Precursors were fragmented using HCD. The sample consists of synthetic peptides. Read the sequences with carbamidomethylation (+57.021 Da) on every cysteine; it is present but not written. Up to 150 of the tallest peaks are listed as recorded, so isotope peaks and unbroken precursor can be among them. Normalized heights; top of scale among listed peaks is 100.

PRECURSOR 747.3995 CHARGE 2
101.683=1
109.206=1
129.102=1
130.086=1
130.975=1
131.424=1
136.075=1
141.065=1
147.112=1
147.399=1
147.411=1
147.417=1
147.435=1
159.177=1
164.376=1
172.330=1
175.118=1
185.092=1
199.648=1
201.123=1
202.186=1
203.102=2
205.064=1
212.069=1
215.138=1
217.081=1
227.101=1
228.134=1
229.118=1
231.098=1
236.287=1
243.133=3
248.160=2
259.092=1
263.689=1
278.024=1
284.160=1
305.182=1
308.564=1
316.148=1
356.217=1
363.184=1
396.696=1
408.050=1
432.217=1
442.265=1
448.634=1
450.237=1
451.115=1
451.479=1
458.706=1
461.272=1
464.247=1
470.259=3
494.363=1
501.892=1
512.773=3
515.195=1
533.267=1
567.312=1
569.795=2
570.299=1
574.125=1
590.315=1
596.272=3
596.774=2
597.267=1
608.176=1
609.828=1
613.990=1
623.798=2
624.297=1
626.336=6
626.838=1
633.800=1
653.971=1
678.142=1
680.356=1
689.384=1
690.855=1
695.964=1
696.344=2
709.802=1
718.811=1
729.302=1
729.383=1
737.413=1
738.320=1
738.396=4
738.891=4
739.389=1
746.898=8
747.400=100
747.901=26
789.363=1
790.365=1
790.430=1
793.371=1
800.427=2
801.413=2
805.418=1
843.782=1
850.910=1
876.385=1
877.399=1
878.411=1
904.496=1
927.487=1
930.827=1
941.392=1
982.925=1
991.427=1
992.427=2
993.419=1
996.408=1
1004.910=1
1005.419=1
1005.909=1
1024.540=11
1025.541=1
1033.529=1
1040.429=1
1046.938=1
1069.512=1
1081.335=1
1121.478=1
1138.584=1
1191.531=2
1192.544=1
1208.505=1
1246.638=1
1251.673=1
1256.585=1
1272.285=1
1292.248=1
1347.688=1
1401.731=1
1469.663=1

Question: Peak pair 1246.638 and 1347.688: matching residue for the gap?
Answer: A residue mass of 101.048, that of threonine (T), matches the observed gap of 101.050.

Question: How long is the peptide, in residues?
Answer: It contains 13 residues.

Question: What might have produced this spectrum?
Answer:
* LELNPHTVENVTK	very strong

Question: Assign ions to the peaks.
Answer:
129.102 y1-H2O
130.086 y1-NH3
147.112 y1
201.123 int. TV
215.138 a2
228.134 int. LN
229.118 int. VE
243.133 b2
248.160 y2
356.217 b3
442.265 a4
461.272 y4
464.247 y8++
470.259 b4
512.773 y9++
567.312 b5
569.795 y10++
570.299 y10++ isotope
590.315 y5
626.336 y11++
626.838 y11++ isotope
689.384 y6
690.855 y12++
738.396 precursor-H2O++
738.891 precursor-NH3++
739.389 precursor-NH3++ isotope
747.400 precursor++
747.901 precursor++ isotope
790.430 y7
805.418 b7
927.487 y8
1024.540 y9
1025.541 y9 isotope
1033.529 b9
1138.584 y10
1246.638 b11
1251.673 y11
1347.688 b12

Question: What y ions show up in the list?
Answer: y1, y2, y4, y5, y6, y7, y8, y9, y10, y11 and y12.

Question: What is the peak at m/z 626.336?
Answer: m/z 626.336 is assigned as y11++, that is, the last 11 residues (LNPHTVENVTK), charge 2+.

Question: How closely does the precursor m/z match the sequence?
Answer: Error in ppm: -2.7 (calculated m/z 747.4016).

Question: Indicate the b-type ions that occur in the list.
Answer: b2, b3, b4, b5, b7, b9, b11 and b12.